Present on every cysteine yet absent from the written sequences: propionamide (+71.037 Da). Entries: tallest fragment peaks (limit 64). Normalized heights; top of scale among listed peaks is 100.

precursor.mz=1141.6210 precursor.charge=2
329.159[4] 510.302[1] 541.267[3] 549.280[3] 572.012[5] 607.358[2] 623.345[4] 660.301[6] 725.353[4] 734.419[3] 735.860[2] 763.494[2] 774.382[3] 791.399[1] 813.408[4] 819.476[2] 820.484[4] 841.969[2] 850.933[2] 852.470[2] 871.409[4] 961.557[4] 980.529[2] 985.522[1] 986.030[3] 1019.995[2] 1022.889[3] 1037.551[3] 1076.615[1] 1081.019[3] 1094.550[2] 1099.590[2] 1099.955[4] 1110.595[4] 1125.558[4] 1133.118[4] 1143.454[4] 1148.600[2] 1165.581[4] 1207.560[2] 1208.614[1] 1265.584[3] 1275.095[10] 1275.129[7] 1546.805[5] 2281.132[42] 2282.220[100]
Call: GVVGPGPAAIAALGGGGAGPPVVGGGGGR 0.90
Error: -0.7 ppm; Intensity explained: 8%; Bond coverage: 6 of 28; Source protein: Oxysterol-binding protein 1 (OSBP, P22059); Organism: Homo sapiens; Neutral mass: 2281.227 Da; Order taken from the database: G1-I10, A18-G19, P20-R29
Matched peaks: 329.159 [y4-NH3], 819.476 [b10], 852.470 [y10], 961.557 [b12], 980.529 [y12], 1037.551 [y13], 1133.118 [parent-NH3++], 1208.614 [y16]

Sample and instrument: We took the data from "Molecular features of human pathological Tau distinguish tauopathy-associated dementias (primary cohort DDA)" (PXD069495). The sample was obtained from Homo sapiens. Recorded for this sample: material: cerebral cortex; clinical group: chronic traumatic encephalopathy; extract: sarkosyl-insoluble fraction. Proteolysis was carried out with trypsin. Instrument used: timsTOF Pro.